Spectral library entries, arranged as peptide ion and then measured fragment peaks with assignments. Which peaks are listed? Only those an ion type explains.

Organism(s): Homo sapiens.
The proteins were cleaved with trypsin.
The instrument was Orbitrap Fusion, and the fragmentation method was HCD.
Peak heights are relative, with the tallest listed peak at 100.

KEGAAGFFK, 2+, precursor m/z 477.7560
	[129.102,100] <y1-H2O>
	[120.081,50] <imm(F)>
	[697.365,50] <y7>
	[826.414,39] <y8>
	[147.113,31] <y1>
	[294.182,27] <y2>
	[130.086,24] <y1-NH3>
	[808.404,16] <b8>
	[240.134,16] <b2-H2O>
	[569.309,14] <y5>
	[498.272,13] <y4>
	[661.331,10] <b7>
	[469.242,9] <parent-NH3++>
	[298.144,6] <b3-NH3>
	[258.143,6] <b2>
Conf.: 0.99

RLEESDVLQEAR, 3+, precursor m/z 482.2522
	[730.337,100] <b6>
	[503.257,41] <y4>
	[616.343,30] <y5>
	[829.405,24] <b7>
	[246.156,15] <y2>
	[375.199,13] <y3>
	[486.231,10] <y4-NH3>
	[175.119,9] <y1>
	[528.277,8] <b4>
	[713.310,7] <b6-NH3>
	[399.236,6] <b3>
	[485.247,5] <y4-H2O>
	[597.302,5] <b5-H2O>
	[615.310,4] <b5>
	[712.322,4] <b6-H2O>
	[942.489,3] <b8>
	[914.498,3] <a8>
	[158.093,3] <y1-NH3>
	[191.119,3] <b3-H2O++>
	[599.311,2] <y5-NH3>
	[229.129,2] <y2-NH3>
	[801.407,2] <a7>
	[242.150,2] <int. LQ>
	[270.193,2] <b2>
	[500.282,2] <a4>
	[811.397,2] <b7-H2O>
	[243.129,2] <y4-H2O++>
	[587.319,2] <a5>
	[300.159,2] <y5-NH3++>
	[357.188,1] <y3-H2O>
	[258.108,1] <int. QE>
Conf.: 0.99

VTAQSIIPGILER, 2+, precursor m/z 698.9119
	[684.404,100] <y6>
	[997.606,57] <y9>
	[797.491,51] <y7>
	[910.575,28] <y8>
	[173.128,16] <a2>
	[1125.669,13] <y10>
	[175.118,13] <y1>
	[201.123,11] <b2>
	[254.150,11] <b3-H2O>
	[1196.696,11] <y11>
	[183.113,9] <b2-H2O>
	[667.373,8] <y6-NH3>
	[400.216,7] <b4>
	[301.152,7] <int. TAQ>
	[200.104,6] <int. AQ>
	[780.458,6] <y7-NH3>
	[382.207,6] <b4-H2O>
	[216.099,5] <int. QS>
	[155.081,4] <int. PG>
	[342.707,4] <y6++>
	[469.241,4] <b5-H2O>
Conf.: 0.99

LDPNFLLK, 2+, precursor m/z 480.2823
	[359.171,100] <int. PNF>
	[731.446,99] <y6>
	[201.124,58] <a2>
	[472.256,57] <int. PNFL>
	[634.393,43] <y5>
	[229.118,33] <b2>
	[520.350,25] <y4>
	[366.226,24] <y6++>
	[147.113,24] <y1>
	[129.102,23] <y1-H2O>
	[260.197,21] <y2>
	[373.280,18] <y3>
	[120.081,18] <imm(F)>
	[130.086,15] <y1-NH3>
	[585.340,15] <int. PNFLL>
	[846.478,13] <y7>
	[617.372,12] <y5-NH3>
	[474.198,8] <int. DPNF>
	[587.278,7] <b5>
	[357.713,6] <y6-NH3++>
	[327.130,4] <int. DPN>
	[242.187,4] <y2-H2O>
	[700.369,4] <b6>
Conf.: 0.99